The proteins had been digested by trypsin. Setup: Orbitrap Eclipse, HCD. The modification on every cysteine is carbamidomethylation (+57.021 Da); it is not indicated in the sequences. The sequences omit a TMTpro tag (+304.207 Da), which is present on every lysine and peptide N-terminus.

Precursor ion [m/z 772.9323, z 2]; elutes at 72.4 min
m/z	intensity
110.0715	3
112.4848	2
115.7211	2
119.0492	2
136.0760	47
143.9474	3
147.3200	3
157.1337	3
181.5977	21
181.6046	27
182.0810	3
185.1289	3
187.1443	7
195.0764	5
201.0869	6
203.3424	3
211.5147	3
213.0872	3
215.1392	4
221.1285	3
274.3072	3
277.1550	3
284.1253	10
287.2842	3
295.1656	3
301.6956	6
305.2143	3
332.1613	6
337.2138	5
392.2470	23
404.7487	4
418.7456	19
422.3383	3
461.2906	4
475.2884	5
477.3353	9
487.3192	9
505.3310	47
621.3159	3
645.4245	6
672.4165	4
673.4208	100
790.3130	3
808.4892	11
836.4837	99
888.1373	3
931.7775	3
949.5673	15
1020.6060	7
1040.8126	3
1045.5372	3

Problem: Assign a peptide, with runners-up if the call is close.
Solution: SIPAYLAETLY
Confidence: secure, 99%

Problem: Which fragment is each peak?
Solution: b4 (673.4208); b5 (836.4837); b2 (505.3310); immonium Y (136.0760); b1 (392.2470); b6 (949.5673); a5 (808.4892); a2 (477.3353); b2-H2O (487.3192); int(TL-CO) (187.1443); b7 (1020.6060); int(PAY) (332.1613); int(AE) (201.0869); a4 (645.4245); int(TL) (215.1392); int(LA-CO) (157.1337); y2 (295.1656); y2-H2O (277.1550); tag ion (305.2143); int(LA) (185.1289); y1 (182.0810)

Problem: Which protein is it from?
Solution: Annexin A5 (Anxa5, P48036), residues 244 to 254.